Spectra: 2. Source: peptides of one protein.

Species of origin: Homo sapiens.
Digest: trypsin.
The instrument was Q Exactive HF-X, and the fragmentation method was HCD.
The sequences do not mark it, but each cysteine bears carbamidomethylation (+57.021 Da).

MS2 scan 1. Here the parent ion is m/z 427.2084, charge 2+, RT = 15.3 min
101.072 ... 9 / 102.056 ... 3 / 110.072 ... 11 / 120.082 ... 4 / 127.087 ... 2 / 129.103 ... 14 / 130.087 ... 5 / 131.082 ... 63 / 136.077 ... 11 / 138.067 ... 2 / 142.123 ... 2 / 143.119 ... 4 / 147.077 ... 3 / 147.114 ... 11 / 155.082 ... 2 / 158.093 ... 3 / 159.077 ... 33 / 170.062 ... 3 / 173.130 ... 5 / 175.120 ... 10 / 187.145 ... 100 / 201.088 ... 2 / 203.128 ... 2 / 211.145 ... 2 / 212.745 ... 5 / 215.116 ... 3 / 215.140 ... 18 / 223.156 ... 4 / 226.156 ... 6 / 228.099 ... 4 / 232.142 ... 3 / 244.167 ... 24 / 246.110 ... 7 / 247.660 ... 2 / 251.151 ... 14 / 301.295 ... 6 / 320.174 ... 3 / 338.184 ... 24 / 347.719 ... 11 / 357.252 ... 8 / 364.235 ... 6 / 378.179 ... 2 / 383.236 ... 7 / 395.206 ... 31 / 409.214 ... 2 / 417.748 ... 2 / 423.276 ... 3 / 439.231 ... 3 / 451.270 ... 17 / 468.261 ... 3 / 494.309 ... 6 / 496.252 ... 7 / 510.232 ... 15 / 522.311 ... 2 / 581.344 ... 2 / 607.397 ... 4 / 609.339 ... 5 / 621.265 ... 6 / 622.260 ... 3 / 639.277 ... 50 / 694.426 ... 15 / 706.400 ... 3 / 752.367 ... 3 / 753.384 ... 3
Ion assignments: {"E immonium": 102.056, "Y immonium": 136.077, "y1-NH3": 158.093, "y1": 175.120, "a2": 187.145, "y2-NH3": 215.116, "b2": 215.140, "y2": 232.142, "y3-NH3": 378.179, "y3": 395.206, "y4": 510.232, "y5-H2O": 621.265, "y5": 639.277, "y6": 752.367}
Rank 1: TLEDYGR
Confidence: high

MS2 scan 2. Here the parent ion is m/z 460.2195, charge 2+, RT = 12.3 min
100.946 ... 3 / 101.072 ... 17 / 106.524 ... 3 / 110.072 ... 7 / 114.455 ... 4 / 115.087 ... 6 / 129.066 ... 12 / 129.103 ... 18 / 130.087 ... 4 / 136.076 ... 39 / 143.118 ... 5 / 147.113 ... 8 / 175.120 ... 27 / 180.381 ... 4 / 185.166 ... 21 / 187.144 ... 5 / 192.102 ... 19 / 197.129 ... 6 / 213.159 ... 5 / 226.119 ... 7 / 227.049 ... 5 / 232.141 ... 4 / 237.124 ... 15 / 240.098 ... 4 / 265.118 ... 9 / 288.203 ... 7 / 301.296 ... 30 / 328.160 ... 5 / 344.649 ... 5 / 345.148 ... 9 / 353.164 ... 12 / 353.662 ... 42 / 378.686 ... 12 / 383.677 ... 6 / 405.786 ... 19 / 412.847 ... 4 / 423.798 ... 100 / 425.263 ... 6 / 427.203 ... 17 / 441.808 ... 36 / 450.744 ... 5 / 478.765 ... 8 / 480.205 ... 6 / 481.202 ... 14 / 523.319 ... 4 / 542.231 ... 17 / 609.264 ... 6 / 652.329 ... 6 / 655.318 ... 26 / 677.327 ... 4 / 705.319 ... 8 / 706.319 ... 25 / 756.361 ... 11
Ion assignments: {"H immonium": 110.072, "Y immonium": 136.076, "y1": 175.120, "a2": 237.124, "b2": 265.118, "y5++": 328.160, "y6++": 378.686, "y3": 427.203, "internal LDHD": 481.202, "y4": 542.231, "y5": 655.318, "y6": 756.361}
Rank 1: YTLDHDR
Confidence: high

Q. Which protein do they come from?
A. Hyaluronan and proteoglycan link protein 1 (HAPLN1, P10915).

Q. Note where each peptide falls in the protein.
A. YTLDHDR (22-28), TLEDYGR (130-136).

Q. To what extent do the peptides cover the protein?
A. Coverage = 14/354 residues = 4%.